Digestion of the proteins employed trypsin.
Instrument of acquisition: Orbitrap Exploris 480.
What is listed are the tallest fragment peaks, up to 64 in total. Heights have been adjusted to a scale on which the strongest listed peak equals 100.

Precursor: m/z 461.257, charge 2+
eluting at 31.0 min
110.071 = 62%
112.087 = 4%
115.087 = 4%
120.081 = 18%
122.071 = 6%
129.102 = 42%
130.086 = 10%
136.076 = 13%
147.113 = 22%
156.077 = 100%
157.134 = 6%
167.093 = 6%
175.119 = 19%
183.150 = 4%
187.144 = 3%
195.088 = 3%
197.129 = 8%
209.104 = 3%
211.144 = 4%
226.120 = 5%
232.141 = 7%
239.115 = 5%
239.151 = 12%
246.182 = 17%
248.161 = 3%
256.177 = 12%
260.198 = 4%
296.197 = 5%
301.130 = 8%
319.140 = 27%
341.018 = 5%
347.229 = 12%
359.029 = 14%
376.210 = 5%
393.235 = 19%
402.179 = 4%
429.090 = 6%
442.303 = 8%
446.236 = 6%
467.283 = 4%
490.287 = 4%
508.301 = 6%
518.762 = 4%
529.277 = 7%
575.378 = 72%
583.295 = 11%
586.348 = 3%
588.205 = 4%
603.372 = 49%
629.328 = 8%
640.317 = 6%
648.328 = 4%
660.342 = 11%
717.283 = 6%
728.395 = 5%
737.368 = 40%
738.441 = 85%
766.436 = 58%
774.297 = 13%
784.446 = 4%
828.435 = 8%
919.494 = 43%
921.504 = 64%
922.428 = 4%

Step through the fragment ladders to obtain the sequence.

Precursor neutral mass is 920.499 Da (m/z 461.257, charge state 2+).

y series from the C-terminal end, starting value H2O + H+ (19.018):
y1 156.077: +137.059 = H
y2 319.140: +163.063 = Y
y4 529.277: +210.137 = a gap, perhaps L/I + P
Last y ion to MH+: 392.23 = residues left unassigned

b series, reading in from the N-terminus, initial value a proton (1.007):
b2 256.177: +255.170 = a gap, perhaps R + V
b3 393.235: +137.058 = H
b4 490.287: +97.052 = P
b5 603.372: +113.085 = L/I
b6 766.436: +163.064 = Y
Difference between MH+ less water and the last b ion: 137.06 = H

What the steps support is [gap 255.170]HPLYH; they leave the rest open. Read L as L or I.

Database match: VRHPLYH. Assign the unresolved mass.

The gap of 255.170 is VR, calculated 255.170.
Calculated mass 920.498 Da; observed 920.499 Da.

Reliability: 95%
Explained peaks:
m/z 110.071: imm(H)
m/z 112.087: imm(R-NH3)
m/z 136.076: imm(Y)
m/z 156.077: y1+
m/z 239.151: b2-NH3+
m/z 256.177: b2+
m/z 301.130: y2-H2O+
m/z 319.140: y2+
m/z 376.210: b3-NH3+
m/z 393.235: b3+
m/z 490.287: b4+
m/z 529.277: y4+
m/z 575.378: a5+
m/z 586.348: b5-NH3+
m/z 603.372: b5+
m/z 738.441: a6+
m/z 766.436: b6+
m/z 921.504: precursor+